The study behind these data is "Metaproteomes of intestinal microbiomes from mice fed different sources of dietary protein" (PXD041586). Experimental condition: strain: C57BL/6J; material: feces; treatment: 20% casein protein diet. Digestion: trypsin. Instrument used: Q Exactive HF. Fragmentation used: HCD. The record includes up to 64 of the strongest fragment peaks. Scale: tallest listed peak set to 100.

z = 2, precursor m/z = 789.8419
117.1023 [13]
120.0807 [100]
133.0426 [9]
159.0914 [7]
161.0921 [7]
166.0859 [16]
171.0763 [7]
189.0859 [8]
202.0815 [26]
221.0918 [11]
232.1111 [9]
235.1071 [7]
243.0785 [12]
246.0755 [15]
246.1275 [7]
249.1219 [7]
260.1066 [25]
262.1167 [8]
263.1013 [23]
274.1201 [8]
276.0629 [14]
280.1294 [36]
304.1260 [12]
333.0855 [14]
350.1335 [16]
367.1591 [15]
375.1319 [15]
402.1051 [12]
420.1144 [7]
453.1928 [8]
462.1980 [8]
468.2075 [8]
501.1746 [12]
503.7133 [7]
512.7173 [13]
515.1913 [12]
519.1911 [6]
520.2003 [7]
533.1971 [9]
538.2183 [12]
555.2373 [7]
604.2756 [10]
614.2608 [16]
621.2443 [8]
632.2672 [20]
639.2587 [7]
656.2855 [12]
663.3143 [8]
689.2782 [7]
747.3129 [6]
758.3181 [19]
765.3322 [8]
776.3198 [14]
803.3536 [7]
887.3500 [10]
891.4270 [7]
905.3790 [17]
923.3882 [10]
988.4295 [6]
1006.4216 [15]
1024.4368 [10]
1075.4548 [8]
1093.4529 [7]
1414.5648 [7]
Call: VC(+57.02)DGSLGSFTSTSNF, 99%
Mods: carbamidomethylation on C2
Calculated mass: 1577.6668 Da
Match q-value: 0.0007
Protein: Scavenger receptor cysteine-rich domain-containing protein DMBT1 (Dmbt1, Q60997)
Precursor neutral mass: 1577.669 Da
Residues whose order the peaks leave open: V1-C2, G4-S5, G7-S8
What each peak is: 120.0807 -> F immonium, 133.0426 -> C(cam) immonium, 161.0921 -> internal TS-CO, 166.0859 -> y1, 171.0763 -> internal TS-H2O, 189.0859 -> internal TS, 202.0815 -> internal SN, 232.1111 -> a2, 235.1071 -> internal SF, 249.1219 -> internal FT, 260.1066 -> b2, 262.1167 -> y2-H2O, 263.1013 -> y2-NH3, 276.0629 -> internal C(+57.02)D, 280.1294 -> y2, 333.0855 -> internal C(+57.02)DG, 350.1335 -> y3-NH3, 367.1591 -> y3, 375.1319 -> b3, 420.1144 -> internal C(+57.02)DGS, 468.2075 -> y4, 501.1746 -> b5-H2O, 519.1911 -> b5, 538.2183 -> y5-NH3, 555.2373 -> y5, 604.2756 -> a6, 614.2608 -> b6-H2O, 632.2672 -> b6, 639.2587 -> y6-NH3, 656.2855 -> y6, 758.3181 -> b8-H2O, 776.3198 -> b8, 803.3536 -> y7, 905.3790 -> b9-H2O, 923.3882 -> b9, 1006.4216 -> b10-H2O, 1024.4368 -> b10, 1093.4529 -> b11-H2O